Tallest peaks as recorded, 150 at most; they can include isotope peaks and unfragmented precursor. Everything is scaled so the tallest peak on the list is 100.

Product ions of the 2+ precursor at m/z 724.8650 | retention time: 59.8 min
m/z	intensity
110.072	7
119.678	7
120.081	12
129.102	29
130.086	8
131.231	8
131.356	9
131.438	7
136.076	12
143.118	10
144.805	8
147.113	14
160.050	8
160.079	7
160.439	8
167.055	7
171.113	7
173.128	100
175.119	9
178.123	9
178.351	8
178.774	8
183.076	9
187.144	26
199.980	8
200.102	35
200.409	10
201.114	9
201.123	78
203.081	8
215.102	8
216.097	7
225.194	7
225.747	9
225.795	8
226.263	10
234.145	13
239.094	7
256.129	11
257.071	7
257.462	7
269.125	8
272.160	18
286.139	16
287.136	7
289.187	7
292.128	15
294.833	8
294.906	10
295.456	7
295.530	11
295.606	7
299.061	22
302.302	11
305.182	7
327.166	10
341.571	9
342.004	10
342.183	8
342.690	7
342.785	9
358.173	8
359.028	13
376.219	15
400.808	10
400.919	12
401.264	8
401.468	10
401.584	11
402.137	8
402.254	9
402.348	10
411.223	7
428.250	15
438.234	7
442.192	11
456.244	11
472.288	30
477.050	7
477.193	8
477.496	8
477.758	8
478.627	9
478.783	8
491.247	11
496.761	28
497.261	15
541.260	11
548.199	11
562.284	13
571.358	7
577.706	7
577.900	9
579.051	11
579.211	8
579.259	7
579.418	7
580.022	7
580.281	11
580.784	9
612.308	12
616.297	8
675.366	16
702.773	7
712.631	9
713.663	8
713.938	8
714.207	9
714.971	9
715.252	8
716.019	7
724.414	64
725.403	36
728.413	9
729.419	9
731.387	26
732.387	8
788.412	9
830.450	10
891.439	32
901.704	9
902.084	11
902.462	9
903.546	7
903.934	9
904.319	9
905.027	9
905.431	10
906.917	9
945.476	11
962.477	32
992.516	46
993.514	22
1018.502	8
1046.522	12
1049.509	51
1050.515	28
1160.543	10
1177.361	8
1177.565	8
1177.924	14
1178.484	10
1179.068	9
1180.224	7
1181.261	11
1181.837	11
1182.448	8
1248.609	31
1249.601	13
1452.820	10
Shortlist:
1. TVAQSASELADAASK (99%)
Formula: C59H101N17O25
Monoisotopic mass: 1447.7155 Da
Precursor mass error: -0.0 ppm
Matched intensity: 29%
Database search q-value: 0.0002
Labelled peaks: y1 (147.113), y2 (234.145), y3 (305.182), y4 (376.219), y5 (491.247), y6 (562.284), y7 (675.366), y9 (891.439), y10 (962.477), y11 (1049.509), y12 (1177.565), y13 (1248.609), b2 (201.123), b3 (272.160), y1-H2O (129.102), y1-NH3 (130.086), y12-NH3 (1160.543), y12-H2O++ (580.281), y13-NH3++ (616.297), b6-NH3 (541.260), a2 (173.128), internal AQS-H2O (269.125), internal AQS (287.136), internal AQSA (358.173), y12-H2O++ isotope (580.784), y11 isotope (1050.515)

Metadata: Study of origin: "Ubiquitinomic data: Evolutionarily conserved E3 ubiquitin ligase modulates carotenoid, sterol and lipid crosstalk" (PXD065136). The origin of the sample is Phaffia rhodozyma. Recorded for this sample: strain: CBS 6938; material: cells; time: 12 h culture; extract: K-ε-GG ubiquitin remnant peptide enrichment. The enzyme used for digestion was trypsin. Spectra from Q Exactive HF-X, fragmentation method HCD.